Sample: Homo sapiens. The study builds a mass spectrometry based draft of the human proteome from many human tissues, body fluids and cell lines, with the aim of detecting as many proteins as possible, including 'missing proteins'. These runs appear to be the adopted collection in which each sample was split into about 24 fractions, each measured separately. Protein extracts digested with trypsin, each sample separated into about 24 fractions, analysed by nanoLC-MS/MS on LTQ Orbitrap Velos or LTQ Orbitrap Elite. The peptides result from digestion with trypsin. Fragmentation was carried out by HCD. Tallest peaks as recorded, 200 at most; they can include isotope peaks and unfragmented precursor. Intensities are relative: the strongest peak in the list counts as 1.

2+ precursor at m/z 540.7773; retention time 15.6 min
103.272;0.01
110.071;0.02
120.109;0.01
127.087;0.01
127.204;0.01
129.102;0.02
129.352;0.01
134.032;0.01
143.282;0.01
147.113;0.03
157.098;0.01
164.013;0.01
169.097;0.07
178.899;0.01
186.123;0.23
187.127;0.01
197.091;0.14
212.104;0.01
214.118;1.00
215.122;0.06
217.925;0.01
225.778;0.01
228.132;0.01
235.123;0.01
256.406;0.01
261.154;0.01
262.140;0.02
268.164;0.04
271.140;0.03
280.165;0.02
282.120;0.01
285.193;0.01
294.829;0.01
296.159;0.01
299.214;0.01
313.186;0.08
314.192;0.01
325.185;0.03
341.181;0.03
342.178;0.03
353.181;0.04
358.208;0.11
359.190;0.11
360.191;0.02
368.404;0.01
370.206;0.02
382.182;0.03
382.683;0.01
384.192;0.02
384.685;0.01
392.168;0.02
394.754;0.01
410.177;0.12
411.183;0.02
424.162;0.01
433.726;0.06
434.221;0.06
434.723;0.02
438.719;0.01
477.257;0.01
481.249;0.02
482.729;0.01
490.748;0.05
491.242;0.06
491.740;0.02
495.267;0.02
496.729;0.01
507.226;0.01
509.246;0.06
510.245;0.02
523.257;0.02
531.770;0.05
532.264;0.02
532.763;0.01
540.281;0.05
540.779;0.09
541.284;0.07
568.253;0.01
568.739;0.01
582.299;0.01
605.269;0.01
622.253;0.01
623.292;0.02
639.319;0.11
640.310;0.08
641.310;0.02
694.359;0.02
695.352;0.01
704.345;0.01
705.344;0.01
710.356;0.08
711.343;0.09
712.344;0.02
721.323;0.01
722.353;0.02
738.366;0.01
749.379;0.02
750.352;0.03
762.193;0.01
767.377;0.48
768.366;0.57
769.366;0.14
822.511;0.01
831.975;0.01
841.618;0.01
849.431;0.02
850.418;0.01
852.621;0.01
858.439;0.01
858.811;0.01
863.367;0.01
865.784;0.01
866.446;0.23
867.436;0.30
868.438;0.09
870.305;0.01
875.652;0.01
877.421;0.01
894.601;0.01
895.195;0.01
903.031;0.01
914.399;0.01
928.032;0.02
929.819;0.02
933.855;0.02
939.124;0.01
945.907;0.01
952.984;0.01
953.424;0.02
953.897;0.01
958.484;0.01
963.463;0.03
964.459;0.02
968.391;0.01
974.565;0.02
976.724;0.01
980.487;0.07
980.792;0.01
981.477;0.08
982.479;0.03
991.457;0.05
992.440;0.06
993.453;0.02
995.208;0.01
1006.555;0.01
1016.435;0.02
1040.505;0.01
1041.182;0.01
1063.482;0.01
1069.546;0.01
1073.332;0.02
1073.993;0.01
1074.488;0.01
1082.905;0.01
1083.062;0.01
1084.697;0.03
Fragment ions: 110.07 immonium H | 129.10 y1-18 | 147.11 y1 | 157.10 internal-VG | 186.12 a2 | 187.13 a2 isotope | 197.09 b2-17 | 212.10 internal-PN | 214.12 b2 | 215.12 b2 isotope | 228.13 internal-VGA | 261.15 y2 | 271.14 internal-NVG | 282.12 internal-GSH | 285.19 a3 | 296.16 b3-17 | 313.19 b3 | 314.19 b3 isotope | 341.18 y3-17 | 342.18 internal-NVGA | 353.18 b4-17 | 358.21 y3 | 370.21 b4 | 384.19 y8(2+) | 433.73 y9(2+) | 477.26 y4-18 | 490.75 y10(2+) | 495.27 y4 | 531.77 prec-17(2+) | 540.28 prec(2+) | 540.78 prec(2+) isotope | 541.28 prec(2+) 2nd isotope | 582.30 y5 | 639.32 y6 | 694.36 a8 | 704.35 b8-18 | 705.34 b8-18 isotope | 710.36 y7 | 722.35 b8 | 750.35 y8-17 | 767.38 y8 | 866.45 y9 | 963.46 y10-17 | 964.46 y10-17 isotope | 980.49 y10
Interpretation: VNVGAGSHPNK selected as M+1 (confidence 90%)
Elemental formula: C45H74N16O15
Order not fixed by the main ion series: none